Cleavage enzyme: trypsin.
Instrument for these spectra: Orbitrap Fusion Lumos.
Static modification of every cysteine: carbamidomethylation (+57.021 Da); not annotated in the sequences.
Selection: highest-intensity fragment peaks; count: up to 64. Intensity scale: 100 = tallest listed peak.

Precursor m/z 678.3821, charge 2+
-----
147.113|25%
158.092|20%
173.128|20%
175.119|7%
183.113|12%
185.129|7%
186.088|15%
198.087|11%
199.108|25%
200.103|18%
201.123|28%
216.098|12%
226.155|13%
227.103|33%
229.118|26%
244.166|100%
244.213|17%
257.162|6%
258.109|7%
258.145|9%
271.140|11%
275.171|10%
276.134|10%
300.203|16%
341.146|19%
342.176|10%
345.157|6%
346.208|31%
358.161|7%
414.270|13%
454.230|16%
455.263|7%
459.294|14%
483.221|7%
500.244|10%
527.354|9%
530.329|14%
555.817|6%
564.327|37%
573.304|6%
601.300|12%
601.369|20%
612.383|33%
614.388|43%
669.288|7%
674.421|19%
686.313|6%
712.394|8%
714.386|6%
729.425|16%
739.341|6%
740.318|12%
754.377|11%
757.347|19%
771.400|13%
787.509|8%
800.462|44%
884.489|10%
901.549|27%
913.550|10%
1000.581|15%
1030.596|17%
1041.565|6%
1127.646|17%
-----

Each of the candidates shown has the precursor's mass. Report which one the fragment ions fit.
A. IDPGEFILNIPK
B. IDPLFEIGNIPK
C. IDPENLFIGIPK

C

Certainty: 0.99
Annotation: 147.11 y1, 244.17 y2, 414.27 y4, 527.35 y5, 674.42 y6, 787.51 y7, 901.55 y8, 1030.60 y9, 1127.65 y10, 564.33 y10²⁺, 229.12 b2, 226.16 y2-H2O, 555.82 y10-NH3²⁺, 201.12 a2, 341.15 internal PEN, 454.23 internal PENL, 601.30 internal PENLF, 714.39 internal PENLFI
Probable co-eluting peptide: NATNVDAAFQSIAQAAIAQK, 3+, precursor 678.02. Ions: 186.09 b2, 275.17 y2, 346.21 y3, 459.29 y4, 500.24 b5, 530.33 y5, 601.37 y6, 686.31 b7, 729.43 y7, 757.35 b8, 800.46 y8, 913.55 y9, 1000.58 y10